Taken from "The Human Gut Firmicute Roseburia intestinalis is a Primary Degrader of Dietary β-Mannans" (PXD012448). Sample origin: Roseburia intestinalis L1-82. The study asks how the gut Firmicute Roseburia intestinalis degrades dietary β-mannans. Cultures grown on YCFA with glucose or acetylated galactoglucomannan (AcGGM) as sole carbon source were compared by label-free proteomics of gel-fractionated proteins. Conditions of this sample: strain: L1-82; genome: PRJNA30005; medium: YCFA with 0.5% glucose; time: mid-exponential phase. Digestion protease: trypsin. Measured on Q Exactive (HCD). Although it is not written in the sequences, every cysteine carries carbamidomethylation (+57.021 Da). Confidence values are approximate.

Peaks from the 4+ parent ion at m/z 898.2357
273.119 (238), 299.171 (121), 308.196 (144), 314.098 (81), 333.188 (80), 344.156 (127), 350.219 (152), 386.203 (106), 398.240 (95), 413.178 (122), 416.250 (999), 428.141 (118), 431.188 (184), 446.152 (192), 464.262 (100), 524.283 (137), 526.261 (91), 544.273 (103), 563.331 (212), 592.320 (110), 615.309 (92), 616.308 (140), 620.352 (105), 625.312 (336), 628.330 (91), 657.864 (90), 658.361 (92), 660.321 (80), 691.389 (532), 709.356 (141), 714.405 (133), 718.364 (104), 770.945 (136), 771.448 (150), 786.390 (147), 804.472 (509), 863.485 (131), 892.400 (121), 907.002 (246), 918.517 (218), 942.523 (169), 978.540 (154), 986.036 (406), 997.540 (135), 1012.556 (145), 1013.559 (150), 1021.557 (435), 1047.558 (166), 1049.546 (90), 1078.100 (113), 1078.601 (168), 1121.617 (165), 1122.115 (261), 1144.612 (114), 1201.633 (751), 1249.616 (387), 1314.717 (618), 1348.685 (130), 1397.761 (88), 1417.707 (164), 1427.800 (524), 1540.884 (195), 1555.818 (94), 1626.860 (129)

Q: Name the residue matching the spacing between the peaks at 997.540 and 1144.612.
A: Observed difference: 147.072. Matching residue: phenylalanine (F). Residue mass: 147.068.

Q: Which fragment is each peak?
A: 416.250 is y4 | 628.330 is y6 +PD | 997.540 is y9 +NVR | 333.188 is y9+++ | 1144.612 is y10 +F | 1201.633 is y11 +G | 1314.717 is y12 +I | 657.864 is y12++ | 1427.800 is y13 +I | 714.405 is y13++ | 1540.884 is y14 +I | 770.945 is y14++ | 863.485 is y16++ +NA | 907.002 is y17++ +S | 942.523 is y18++ +A | 986.036 is y19++ +S | 1021.557 is y20++ +A | 1078.100 is y21++ +L | 1121.617 is y22++ +S | 350.219 is b3 +VIH | 464.262 is b5 +GG | 563.331 is b6 +V | 620.352 is b7 +G | 691.389 is b8 +A | 804.472 is b9 +I | 918.517 is b10 +N | 1047.558 is b11 +E | 524.283 is b11++ | 1249.616 is b13 +SD | 625.312 is b13++ | 1348.685 is b14 +V | 718.364 is b15++ +S | 398.240 is y4-H2O | 592.320 is y11-H2O++ | 1012.556 is y20-H2O++ | 616.308 is b13-H2O++ | 1417.707 is b15-H2O | 709.356 is b15-H2O++ | 273.119 is int(ASN) | 299.171 is int(AIN) | 344.156 is int(ASNA) | 386.203 is int(SNAI) | 446.152 is int(NESD) | 658.361 is y12++ 13C | 771.448 is y14++ 13C | 1078.601 is y21++ 13C | 1122.115 is y22++ 13C

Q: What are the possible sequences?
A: VIHGGVGAINESDVSLASASNAIIIGFNVRPDPTAK
Posterior probability: 99%
Competing matches: none

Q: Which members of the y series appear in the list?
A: y4, y6, y9, y10, y11, y12, y13, y14, y16, y17, y18, y19, y20, y21 and y22.

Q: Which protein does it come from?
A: Translation initiation factor IF-2 (infB, C7GDK7), residues 819 to 854.

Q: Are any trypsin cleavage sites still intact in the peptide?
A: Zero.

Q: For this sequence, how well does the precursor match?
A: Calculation gives m/z 898.2298, hence an error of +6.6 ppm.